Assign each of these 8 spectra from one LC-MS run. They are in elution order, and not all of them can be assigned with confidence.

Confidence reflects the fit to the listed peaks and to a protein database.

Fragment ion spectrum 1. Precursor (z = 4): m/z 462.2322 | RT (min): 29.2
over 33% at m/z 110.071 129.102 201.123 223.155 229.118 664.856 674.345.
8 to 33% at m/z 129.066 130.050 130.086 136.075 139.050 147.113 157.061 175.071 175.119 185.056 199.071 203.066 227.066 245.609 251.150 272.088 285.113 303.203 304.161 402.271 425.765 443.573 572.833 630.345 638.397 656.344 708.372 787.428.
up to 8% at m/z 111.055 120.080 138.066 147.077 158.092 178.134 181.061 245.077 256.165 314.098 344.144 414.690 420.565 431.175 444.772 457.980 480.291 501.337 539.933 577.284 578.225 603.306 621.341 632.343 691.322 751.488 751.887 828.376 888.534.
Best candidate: VEDSSSN[Ammonia-loss]GQAHIHVVGVK
Probability: 70%
Identified fragments: y1 147.11 | y3 303.20 | y4 402.27 | y5 501.34 | y6 638.40 | y7 751.49 | y8 888.53 | y8^2 444.77 | y9^2 480.29 | y11^2 572.83 | y12^2 621.34 | y13^2 664.86 | y13^3 443.57 | y14^2 708.37 | y15^2 751.89 | y16^3 539.93 | b2 229.12 | b3 344.14 | b4 431.18 | y1-18 129.10 | y1-17 130.09 | y13-17^2 656.34 | a2 201.12 | precursor-17^4 457.98 | internal SS-28 147.08 | internal SN[Ammonia-loss]-28 157.06 | internal SS 175.07 | internal SN[Ammonia-loss] 185.06 | internal DS 203.07 | internal HI-28 223.16 | internal ED-18 227.07 | internal ED 245.08 | internal HI 251.15 | internal VVG 256.17 | internal SSN[Ammonia-loss] 272.09 | imm(H) 110.07

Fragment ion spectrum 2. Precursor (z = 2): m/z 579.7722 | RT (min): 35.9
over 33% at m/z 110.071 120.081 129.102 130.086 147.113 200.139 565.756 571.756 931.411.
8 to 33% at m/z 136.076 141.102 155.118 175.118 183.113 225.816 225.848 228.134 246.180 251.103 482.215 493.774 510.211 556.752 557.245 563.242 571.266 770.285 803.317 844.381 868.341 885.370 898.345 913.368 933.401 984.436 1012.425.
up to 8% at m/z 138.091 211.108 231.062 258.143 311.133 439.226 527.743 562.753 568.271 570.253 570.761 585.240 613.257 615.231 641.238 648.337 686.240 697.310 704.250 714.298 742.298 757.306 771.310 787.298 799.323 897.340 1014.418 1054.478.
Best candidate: NLSFEEGNVK with a sodium ion in place of a proton (+21.982 Da); the site is not settled
Probability: 90%
Identified fragments: y1 147.11 | y2 246.18 | y6 697.31 | y7 844.38 | y8 931.41 | b2 228.13 | b5 613.26 | b6 742.30 | b7 799.32 | b8 913.37 | b9 1012.43 | y1-18 129.10 | y1-17 130.09 | b2-17 211.11 | a2 200.14 | a8 885.37 | a9 984.44 | precursor-18^2 570.76 | precursor-17^2 571.27 | imm(F) 120.08

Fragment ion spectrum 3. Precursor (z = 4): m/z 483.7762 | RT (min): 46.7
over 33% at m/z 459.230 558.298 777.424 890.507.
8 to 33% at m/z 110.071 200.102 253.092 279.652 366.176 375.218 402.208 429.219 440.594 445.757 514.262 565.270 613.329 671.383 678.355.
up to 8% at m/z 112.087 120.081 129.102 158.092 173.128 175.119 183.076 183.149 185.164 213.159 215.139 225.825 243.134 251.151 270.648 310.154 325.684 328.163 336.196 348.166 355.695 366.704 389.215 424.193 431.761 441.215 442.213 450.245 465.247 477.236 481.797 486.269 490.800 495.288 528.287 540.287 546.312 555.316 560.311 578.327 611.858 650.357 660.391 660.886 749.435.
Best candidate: VREEVPLELVEAHVK[Carbamidomethyl]K
Probability: 20%
Other contenders: VREEVPLELVEAH[Carbamidomethyl]VKK, probability 10%
Localization is not certain.
Identified fragments, assuming the first: y8^2 490.80 | y9^2 555.32 | y10^2 611.86 | y11^2 660.39 | y11^3 440.59 | b4 514.26 | b5 613.33 | b6^2 355.70 | y1-18 129.10 | y8-18^2 481.80 | y9-18^2 546.31 | b2-17^2 120.08 | a4 486.27 | imm(H) 110.07 | imm(R-17) 112.09

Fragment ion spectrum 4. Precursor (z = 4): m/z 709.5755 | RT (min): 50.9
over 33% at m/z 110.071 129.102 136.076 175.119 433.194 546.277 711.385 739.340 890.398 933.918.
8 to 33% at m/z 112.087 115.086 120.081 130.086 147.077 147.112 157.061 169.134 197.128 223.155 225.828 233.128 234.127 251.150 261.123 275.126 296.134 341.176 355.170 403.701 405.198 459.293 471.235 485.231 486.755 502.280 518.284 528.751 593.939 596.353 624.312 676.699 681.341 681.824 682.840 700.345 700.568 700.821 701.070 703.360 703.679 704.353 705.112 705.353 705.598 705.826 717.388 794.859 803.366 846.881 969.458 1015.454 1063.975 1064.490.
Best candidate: ASHHIYPYSSSQDDEEW[Dioxidation]LRPVMR
Probability: 80%
Identified fragments: y1 175.12 | y4 502.28 | y9^2 624.31 | y10^2 681.82 | y11^2 739.34 | y12^2 803.37 | y13^2 846.88 | y14^2 890.40 | y14^3 593.94 | y15^2 933.92 | y16^2 1015.45 | y17^2 1063.98 | b3 296.13 | b4 433.19 | b5 546.28 | b6^2 355.17 | b7^2 403.70 | b8 969.46 | b8^2 485.23 | b9^2 528.75 | y7-17^2 486.76 | y12-17^2 794.86 | a4 405.20 | a5 518.28 | internal PV-28 169.13 | internal PV 197.13 | internal HI-28 223.16 | internal YP-28 233.13 | internal HI 251.15 | internal YP 261.12 | internal HH 275.13 | imm(H) 110.07 | imm(R-17) 112.09 | imm(Y) 136.08

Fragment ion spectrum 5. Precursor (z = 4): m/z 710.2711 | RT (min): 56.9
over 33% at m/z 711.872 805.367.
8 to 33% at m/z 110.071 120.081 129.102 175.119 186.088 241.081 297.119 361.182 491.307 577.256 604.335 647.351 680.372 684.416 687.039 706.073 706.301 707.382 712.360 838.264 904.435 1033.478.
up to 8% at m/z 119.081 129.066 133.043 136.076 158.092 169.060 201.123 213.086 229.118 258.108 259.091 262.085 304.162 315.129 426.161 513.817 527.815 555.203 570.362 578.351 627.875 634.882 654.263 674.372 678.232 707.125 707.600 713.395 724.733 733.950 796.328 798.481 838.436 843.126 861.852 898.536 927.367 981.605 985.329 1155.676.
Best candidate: TC[Carbamidomethyl]IIC[Carbamidomethyl]GQPHHEEEMMFC[Carbamidomethyl]D[Dehydrated]MC[Carbamidomethyl]DR
Probability: 20%
Other contenders: TC[Carbamidomethyl]IIC[Carbamidomethyl]GQPHHEEEMMFC[Carbamidomethyl]DMC[Carbamidomethyl]D[Dehydrated]R, probability 20%
Localization is not certain.
Identified fragments, assuming the first: y1 175.12 | y5 678.23 | y6 838.26 | y7 985.33 | b2 262.09 | b13^2 796.33 | b14^2 861.85 | b15^2 927.37 | y1-17 158.09 | imm(H) 110.07 | imm(F) 120.08 | imm(C(cam)) 133.04

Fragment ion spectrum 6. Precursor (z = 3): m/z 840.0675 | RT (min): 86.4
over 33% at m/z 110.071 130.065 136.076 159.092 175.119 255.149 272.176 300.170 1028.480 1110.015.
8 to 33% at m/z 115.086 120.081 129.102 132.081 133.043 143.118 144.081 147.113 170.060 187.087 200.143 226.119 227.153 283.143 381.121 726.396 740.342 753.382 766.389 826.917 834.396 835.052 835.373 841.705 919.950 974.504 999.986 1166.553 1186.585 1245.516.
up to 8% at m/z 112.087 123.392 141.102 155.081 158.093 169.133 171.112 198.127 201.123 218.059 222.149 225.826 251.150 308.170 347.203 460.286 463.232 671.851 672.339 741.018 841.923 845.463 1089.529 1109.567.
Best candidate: WLYGC[Carbamidomethyl]WFYRPN[Deamidated]ETFHLATR
Probability: 90%
Identified fragments: y1 175.12 | y3 347.20 | y4 460.29 | y7 845.46 | y8 974.50 | y9 1089.53 | y10 1186.59 | y11^2 671.85 | y12^2 753.38 | y13^2 826.92 | y14^2 919.95 | y16^2 1028.48 | y17^2 1110.02 | y17^3 740.34 | y18^2 1166.55 | b2 300.17 | b3 463.23 | y1-17 158.09 | y6-18 726.40 | a2 272.18 | precursor-17^3 834.40 | internal GC[Carbamidomethyl] 218.06 | internal HL 251.15 | internal YGC[Carbamidomethyl] 381.12 | imm(H) 110.07 | imm(R-17) 112.09 | imm(F) 120.08 | imm(C(cam)) 133.04 | imm(Y) 136.08 | imm(W) 159.09

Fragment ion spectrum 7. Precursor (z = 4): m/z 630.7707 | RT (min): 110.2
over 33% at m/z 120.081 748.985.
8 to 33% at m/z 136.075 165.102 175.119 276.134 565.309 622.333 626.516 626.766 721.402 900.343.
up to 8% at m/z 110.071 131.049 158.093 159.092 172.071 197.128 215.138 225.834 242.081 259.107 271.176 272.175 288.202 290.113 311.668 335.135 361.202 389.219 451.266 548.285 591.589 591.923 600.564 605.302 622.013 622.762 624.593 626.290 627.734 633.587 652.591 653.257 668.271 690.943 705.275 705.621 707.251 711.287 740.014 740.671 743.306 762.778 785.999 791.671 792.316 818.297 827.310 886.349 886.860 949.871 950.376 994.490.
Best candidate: FQLEDDGEFYMIGSEVGNYLR + a calcium ion in place of two protons (+37.947 Da) (site open)
Probability: 40%
Identified fragments: y1 175.12 | y2 288.20 | y3 451.27 | y4 565.31 | y5 622.33 | y5^2 311.67 | y6 721.40 | y6^2 361.20 | y9 994.49 | b2 276.13 | b3 389.22 | y1-17 158.09 | y2-17 271.18 | y4-17 548.29 | y5-17 605.30 | b2-17 259.11 | precursor-17^4 626.52 | internal GN 172.07 | internal GNY 335.14 | imm(F) 120.08 | imm(Y) 136.08 | precursor-17^4 13C 626.77

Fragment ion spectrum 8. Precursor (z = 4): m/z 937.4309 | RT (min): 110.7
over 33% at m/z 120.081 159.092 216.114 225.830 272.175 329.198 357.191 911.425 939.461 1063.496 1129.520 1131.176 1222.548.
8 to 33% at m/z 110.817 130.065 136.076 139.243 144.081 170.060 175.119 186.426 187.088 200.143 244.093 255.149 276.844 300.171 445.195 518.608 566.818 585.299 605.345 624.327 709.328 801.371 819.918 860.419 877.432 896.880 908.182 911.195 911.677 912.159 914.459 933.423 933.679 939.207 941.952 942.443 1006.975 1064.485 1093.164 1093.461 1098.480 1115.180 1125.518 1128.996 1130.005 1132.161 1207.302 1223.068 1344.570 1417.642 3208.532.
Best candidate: [Carbamidomethyl]-WILDTDIFNEWMNEEDYEVDENRKPVSFR
Probability: 25%
Other contenders: WILD[Carbamidomethyl]TDIFNEWMNEEDYEVDENRKPVSFR, probability 10%
Localization is not certain.
Identified fragments, assuming the first: y1 175.12 | y5 605.35 | y9^2 566.82 | y10^2 624.33 | y13^2 819.92 | y14^2 877.43 | y15^2 941.95 | y17^2 1063.50 | y17^3 709.33 | y18^2 1129.00 | y26^3 1093.16 | b2 357.19 | b4 585.30 | b6 801.37 | b7 914.46 | y15-17^2 933.42 | a1 216.11 | a2 329.20 | internal LDTD 445.20 | imm(F) 120.08 | imm(Y) 136.08 | imm(W) 159.09

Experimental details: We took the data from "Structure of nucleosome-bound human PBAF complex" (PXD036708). Organism: Homo sapiens. PBAF (expressed in Expi293F cells) mixed 1:1 with acetylated nucleosome plus ADP-BeF3, cross-linked with DSS, acetone precipitated, reduced, alkylated, trypsin digested, C18 desalted; EASY-nLC, Q Exactive DDA, pLink2 analysis. Conditions of this sample: strain: Expi293F; material: purified recombinant PBAF complex bound to acetylated nucleosome; treatment: DSS cross-linking with ADP-BeF3. The sample was digested using trypsin. Instrument: Q Exactive; fragmentation: HCD.